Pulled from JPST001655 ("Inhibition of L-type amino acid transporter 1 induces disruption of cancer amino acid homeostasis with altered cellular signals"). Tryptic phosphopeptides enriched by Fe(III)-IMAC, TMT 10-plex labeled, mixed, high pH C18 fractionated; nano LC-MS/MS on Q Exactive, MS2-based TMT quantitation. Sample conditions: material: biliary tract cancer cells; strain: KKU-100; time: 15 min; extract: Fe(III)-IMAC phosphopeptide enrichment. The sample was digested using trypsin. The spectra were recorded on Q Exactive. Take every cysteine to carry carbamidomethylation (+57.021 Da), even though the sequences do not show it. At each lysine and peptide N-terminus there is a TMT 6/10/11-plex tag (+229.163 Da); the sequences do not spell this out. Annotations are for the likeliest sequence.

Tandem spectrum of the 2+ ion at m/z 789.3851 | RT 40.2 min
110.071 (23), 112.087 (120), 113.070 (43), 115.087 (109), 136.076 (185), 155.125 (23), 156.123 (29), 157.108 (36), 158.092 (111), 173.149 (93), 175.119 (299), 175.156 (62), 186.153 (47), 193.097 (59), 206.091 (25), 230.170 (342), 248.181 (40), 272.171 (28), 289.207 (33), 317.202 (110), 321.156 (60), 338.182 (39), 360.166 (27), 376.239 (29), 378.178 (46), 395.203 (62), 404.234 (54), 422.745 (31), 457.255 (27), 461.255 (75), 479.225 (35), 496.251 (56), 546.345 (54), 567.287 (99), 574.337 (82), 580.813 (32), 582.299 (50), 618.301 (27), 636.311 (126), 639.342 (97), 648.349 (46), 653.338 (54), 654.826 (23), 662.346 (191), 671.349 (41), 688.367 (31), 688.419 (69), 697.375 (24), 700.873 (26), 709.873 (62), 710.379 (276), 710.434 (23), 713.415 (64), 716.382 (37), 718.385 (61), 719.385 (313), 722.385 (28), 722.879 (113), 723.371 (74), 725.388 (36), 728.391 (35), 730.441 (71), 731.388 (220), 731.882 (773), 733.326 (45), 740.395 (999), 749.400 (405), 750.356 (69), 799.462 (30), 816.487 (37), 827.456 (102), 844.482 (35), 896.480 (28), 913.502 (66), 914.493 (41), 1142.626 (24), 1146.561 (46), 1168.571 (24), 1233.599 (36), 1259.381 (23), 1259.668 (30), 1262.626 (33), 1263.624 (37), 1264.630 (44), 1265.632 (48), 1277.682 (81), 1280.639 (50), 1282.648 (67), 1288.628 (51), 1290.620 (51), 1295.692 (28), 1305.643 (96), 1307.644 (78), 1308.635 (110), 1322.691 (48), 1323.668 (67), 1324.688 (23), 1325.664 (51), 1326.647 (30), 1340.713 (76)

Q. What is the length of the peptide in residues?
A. Length: 12 residues.

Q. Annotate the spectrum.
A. {"y1": 175.119, "y2": 338.182, "y3": 395.203, "y4": 496.251, "y5": 567.287, "b1": 317.202, "b2": 404.234, "b3": 461.255, "b4": 574.337, "b5": 730.441, "b6": 844.482, "b6++": 422.745, "y1-H2O": 157.108, "y1-NH3": 158.092, "y2-NH3": 321.156, "y3-NH3": 378.178, "y4-NH3": 479.225, "y6-H3PO4": 636.311, "y7-H3PO4": 750.356, "y11-H3PO4++": 582.299, "b5-NH3": 713.415, "b6-NH3": 827.456, "b7-H3PO4": 913.502, "b7-H3PO4++": 457.255, "b11-H3PO4++": 653.338, "a1": 289.207, "a2": 376.239, "a4": 546.345, "a6": 816.487, "precursor-H3PO4++": 740.395, "imm R-NH3": 112.087, "imm Y": 136.076, "cleaved tag": 230.170}

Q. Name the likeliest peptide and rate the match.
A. SSGLRNS[Phospho]ATGYR
ID confidence: confident, 99%
Lower-ranked matches: n/a

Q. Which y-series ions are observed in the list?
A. y1, y2, y3, y4 and y5.

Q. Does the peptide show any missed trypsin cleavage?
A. Cleavage did not occur after R5; the total is 1.

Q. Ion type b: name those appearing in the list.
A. b1, b2, b3, b4, b5 and b6.